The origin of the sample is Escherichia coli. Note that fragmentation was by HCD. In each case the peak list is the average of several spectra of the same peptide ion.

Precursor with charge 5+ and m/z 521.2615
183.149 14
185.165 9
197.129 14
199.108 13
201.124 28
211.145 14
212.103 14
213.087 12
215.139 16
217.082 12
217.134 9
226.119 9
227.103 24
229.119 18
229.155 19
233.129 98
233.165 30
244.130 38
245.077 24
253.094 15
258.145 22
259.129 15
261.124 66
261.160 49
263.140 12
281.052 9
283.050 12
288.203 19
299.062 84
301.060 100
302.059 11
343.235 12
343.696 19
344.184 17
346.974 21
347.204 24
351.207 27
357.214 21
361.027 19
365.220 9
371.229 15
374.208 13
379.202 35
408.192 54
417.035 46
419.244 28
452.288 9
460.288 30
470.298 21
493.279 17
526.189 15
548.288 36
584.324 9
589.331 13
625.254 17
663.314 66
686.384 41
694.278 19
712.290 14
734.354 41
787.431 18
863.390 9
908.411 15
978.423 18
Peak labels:
| m/z | ion |
|---|---|
| 347.204 | y3 +ATR |
| 460.288 | y4 +I |
| 589.331 | y5 +E |
| 686.384 | y6 +P |
| 343.696 | y6++ |
| 787.431 | y7 +T |
| 253.094 | b2 +DH |
| 526.189 | b5 +DTG |
| 625.254 | b6 +V |
| 712.290 | b7 +S |
| 908.411 | b9 +PV |
| 694.278 | b7-H2O |
Interpretation: DHDTGVSPVFAGGVEYAITPEIATR
Reliability: 90%
Elemental formula: C115H176N30O39
Monoisotopic mass: 2601.2711 Da
Backbone bonds with an ion: 10 of 24
Residues the ladder does not order: D1-H2, D3-G5, P8-V9, F10-I18, A23-R25